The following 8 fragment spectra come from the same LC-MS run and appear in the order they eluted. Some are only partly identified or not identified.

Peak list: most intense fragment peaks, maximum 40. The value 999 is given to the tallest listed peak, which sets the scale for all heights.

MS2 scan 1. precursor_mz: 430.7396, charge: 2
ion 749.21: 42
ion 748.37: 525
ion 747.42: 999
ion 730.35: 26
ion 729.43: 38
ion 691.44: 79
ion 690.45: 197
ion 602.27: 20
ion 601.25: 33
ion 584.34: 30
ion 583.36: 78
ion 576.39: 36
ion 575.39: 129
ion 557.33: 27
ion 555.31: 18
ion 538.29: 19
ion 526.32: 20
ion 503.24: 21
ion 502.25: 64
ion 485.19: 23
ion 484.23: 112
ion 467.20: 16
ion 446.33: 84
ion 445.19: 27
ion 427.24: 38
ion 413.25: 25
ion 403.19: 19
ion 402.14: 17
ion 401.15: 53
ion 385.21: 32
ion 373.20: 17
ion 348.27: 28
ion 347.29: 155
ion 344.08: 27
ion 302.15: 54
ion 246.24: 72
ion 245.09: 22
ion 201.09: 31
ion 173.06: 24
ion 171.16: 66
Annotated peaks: 246.24 is y2 +VK | 347.29 is y3 +T | 446.33 is y4 +V | 575.39 is y5 +E | 690.45 is y6 +D | 747.42 is y7 +G | 171.16 is b2 +IG | 557.33 is y5-H2O | 729.43 is y7-H2O | 576.39 is y5 13C | 691.44 is y6 13C | 748.37 is y7 13C
What it could be:
  IGDEVTVK	very strong, 98%

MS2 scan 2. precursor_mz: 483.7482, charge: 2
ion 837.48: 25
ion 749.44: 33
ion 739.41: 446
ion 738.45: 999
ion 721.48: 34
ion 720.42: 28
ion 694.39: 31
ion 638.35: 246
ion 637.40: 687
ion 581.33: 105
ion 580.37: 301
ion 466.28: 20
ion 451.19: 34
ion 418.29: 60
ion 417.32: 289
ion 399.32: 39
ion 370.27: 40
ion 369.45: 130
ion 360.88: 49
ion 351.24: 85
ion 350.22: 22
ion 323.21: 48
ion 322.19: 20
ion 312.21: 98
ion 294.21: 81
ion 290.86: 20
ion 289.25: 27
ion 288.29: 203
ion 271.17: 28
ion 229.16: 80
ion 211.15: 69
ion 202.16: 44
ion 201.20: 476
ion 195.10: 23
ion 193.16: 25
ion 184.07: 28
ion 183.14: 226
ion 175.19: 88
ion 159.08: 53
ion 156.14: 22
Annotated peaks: 175.19 is y1 +R | 288.29 is y2 +I | 417.32 is y3 +E | 580.37 is y4 +Y | 290.86 is y4 2+ | 637.40 is y5 +G | 738.45 is y6 +T | 837.48 is y7 +V | 229.16 is b2 +EV | 271.17 is y2-NH3 | 399.32 is y3-H2O | 720.42 is y6-H2O | 721.48 is y6-NH3 | 211.15 is b2-H2O | 312.21 is b3-H2O | 201.20 is a2 | 418.29 is y3 13C | 581.33 is y4 13C | 638.35 is y5 13C | 739.41 is y6 13C
What it could be:
  EVTGYEIR	very strong, 99%

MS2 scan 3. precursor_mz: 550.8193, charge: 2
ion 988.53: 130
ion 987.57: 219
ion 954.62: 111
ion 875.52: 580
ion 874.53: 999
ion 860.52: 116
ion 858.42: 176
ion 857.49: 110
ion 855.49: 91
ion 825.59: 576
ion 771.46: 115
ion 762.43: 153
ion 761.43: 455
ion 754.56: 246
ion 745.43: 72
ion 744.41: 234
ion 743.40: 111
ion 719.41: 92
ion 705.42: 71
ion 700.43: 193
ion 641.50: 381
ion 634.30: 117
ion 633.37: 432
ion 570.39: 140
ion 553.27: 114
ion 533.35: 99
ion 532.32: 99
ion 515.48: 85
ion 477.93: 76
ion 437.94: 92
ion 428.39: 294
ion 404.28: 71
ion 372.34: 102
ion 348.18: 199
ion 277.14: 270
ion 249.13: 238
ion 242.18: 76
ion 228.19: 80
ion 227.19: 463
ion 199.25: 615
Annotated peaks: 404.28 is y3 +QEK | 532.32 is y4 +Q | 633.37 is y5 +T | 761.43 is y6 +Q | 874.53 is y7 +L | 437.94 is y7 2+ | 987.57 is y8 +L | 227.19 is b2 +IL | 825.59 is b7 | 954.62 is b8 +E | 743.40 is y6-H2O | 744.41 is y6-NH3 | 372.34 is y6-H2O 2+ | 857.49 is y7-NH3 | 199.25 is a2 | 634.30 is y5 13C | 745.43 is y6-NH3 13C | 762.43 is y6 13C | 875.52 is y7 13C | 988.53 is y8 13C
What it could be:
  ILLQTQQEK	very strong, 99%

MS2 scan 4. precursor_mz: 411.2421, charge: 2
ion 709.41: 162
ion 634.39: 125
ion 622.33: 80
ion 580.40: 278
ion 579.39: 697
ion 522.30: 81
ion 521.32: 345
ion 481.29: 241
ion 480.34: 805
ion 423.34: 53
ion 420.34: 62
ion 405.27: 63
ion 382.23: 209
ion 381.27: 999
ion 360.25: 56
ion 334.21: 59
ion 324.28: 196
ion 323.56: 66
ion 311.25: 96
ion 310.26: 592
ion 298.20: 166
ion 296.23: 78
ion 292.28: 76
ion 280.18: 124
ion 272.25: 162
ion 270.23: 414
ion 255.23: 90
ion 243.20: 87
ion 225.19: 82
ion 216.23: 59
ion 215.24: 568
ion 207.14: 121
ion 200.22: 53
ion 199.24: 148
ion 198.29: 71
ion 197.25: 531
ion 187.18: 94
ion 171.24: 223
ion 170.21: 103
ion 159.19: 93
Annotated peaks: 310.26 is y2 +YK | 381.27 is y3 +A | 480.34 is y4 +V | 579.39 is y5 +V | 243.20 is b2 +EI | 292.28 is y2-H2O | 225.19 is b2-H2O | 324.28 is b3-H2O | 423.34 is b4-H2O | 215.24 is a2 | 382.23 is y3 13C | 481.29 is y4 13C | 580.40 is y5 13C
What it could be:
  EIVVAYK	moderate, 80%

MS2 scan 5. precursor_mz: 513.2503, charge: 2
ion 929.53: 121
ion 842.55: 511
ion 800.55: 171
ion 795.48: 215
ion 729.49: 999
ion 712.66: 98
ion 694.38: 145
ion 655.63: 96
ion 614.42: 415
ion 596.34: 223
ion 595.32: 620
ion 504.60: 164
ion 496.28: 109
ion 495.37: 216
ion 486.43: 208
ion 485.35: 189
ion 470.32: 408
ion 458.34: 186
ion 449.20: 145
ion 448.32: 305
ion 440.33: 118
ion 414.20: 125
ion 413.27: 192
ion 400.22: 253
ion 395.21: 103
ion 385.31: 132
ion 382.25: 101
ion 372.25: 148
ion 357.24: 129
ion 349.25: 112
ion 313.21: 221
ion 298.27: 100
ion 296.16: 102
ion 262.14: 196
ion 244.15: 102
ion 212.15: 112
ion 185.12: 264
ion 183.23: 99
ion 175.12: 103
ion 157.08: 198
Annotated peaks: none
What it could be: no peptide assigned

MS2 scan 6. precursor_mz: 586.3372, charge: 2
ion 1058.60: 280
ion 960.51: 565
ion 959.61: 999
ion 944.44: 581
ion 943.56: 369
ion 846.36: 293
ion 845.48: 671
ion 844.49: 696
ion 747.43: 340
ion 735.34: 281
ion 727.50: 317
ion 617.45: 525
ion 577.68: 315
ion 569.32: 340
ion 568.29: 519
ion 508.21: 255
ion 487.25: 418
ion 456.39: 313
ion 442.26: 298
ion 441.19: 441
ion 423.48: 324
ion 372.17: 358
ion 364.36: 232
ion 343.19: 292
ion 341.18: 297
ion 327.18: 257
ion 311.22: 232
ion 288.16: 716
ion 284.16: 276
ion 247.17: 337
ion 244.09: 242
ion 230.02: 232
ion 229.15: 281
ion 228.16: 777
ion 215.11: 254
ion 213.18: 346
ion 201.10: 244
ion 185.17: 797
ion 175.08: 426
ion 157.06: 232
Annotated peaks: 175.08 is y1 +R | 288.16 is y2 +I | 617.45 is y5 +LSE | 845.48 is y7 +DI | 423.48 is y7 2+ | 959.61 is y8 +N | 1058.60 is y9 +V | 213.18 is b2 +IV | 327.18 is b3 +N | 157.06 is y1-H2O | 185.17 is a2 | 577.68 is precursor-H2O 2+ | 846.36 is y7 13C | 960.51 is y8 13C
What it could be:
  IVNDILSEIR	strong, 95%

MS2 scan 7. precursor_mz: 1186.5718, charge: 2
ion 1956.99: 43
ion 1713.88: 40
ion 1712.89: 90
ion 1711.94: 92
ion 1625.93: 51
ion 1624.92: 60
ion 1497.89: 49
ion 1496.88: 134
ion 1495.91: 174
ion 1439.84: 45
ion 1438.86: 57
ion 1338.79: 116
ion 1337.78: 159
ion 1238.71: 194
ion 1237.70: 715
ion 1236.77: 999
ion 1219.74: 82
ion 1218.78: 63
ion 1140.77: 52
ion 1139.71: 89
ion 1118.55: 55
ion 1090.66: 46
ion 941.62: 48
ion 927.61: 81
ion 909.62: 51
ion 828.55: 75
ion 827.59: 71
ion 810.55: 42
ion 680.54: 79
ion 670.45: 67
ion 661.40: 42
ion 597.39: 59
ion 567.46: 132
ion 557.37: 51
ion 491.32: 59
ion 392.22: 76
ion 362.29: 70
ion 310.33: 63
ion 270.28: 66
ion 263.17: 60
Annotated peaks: none
What it could be: not identified

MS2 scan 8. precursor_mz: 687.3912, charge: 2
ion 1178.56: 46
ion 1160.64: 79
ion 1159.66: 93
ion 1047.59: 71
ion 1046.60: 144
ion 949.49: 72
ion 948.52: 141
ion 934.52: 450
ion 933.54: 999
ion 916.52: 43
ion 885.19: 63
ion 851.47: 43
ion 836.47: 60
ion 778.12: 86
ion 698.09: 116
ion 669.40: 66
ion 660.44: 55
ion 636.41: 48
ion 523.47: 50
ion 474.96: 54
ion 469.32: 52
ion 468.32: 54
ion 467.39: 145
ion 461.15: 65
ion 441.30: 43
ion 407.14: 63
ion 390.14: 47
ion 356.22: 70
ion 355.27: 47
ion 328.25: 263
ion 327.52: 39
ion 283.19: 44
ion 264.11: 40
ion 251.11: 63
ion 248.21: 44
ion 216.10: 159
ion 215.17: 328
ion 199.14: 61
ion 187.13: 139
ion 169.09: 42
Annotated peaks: 636.41 is y6 | 836.47 is y8 +AE | 933.54 is y9 +P | 467.39 is y9 2+ | 1046.60 is y10 +I | 1159.66 is y11 +I | 215.17 is b2 +TL | 328.25 is b3 +I | 441.30 is b4 +I | 851.47 is b8 | 916.52 is y9-NH3 | 187.13 is a2 | 934.52 is y9 13C | 1047.59 is y10 13C | 1160.64 is y11 13C
What it could be:
  TLIIPAELGYGAR	strong, 90%

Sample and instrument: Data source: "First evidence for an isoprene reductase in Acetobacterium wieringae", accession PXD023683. Sample details: organism: enrichment culture (Acetobacterium wieringae and Comamonas sp.); material: cells; medium: H2/bicarbonate minimal medium; treatment: no isoprene; time: 10 days. Cleaved with trypsin. Recorded with HCD fragmentation (instrument: Orbitrap Fusion Lumos). The fragment scans are low resolution (about ±0.5 m/z).